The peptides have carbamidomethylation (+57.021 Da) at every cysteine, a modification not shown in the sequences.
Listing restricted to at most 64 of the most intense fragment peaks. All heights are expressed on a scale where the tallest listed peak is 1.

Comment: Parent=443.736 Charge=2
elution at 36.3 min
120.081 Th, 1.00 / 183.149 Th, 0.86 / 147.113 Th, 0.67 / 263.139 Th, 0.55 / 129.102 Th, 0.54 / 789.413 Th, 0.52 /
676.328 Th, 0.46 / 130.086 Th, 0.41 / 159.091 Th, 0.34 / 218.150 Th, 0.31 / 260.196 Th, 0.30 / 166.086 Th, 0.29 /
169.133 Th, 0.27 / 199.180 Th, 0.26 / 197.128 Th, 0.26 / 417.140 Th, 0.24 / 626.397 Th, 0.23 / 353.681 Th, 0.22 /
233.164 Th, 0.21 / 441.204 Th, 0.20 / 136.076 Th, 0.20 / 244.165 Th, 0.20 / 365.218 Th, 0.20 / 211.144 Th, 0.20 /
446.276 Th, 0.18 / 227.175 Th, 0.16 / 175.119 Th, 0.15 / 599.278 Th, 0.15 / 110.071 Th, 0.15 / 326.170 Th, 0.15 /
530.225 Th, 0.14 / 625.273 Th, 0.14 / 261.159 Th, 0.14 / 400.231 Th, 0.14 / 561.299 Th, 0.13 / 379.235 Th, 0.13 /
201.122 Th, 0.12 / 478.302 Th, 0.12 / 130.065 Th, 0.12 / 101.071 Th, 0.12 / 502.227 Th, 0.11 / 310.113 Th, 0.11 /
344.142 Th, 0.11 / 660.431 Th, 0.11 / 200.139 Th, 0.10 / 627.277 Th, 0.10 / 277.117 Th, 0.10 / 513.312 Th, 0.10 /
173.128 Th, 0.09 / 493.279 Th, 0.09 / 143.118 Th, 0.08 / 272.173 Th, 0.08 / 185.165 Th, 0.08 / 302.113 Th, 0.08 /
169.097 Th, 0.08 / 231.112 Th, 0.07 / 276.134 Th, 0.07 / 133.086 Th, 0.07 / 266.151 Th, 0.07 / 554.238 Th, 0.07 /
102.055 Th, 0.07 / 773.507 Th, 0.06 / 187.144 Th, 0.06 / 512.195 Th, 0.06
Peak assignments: 147.113 y1 +K, 260.196 y2 +L, 446.276 y3 +W, 561.299 y4 +D, 676.328 y5 +D, 789.413 y6 +L, 211.144 b2 +PL, 326.170 b3 +D, 627.277 b5 +DW, 129.102 y1-H2O, 130.086 y1-NH3, 183.149 a2, 599.278 a5, 344.142 LDD internal, 417.140 DDW internal, 530.225 LDDW internal, 159.091 Imm-W
Best match: PLDDWLK
Conf.: 99%
Not ruled out: nothing close
Modifications: none
Molecular formula: C42H63N9O12
Monoisotopic mass: 885.4596 Da
Explained intensity: 42%
Order not shown by the fragments: none

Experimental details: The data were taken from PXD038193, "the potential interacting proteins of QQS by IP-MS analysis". The origin of the sample is Arabidopsis thaliana. Sample conditions: material: anthers; time: flower stage 12-15; genotype: QQS overexpression (35S:QQS-Flag); extract: anti-FLAG immunoprecipitation. The protease used was trypsin. Data were collected with HCD fragmentation on LTQ.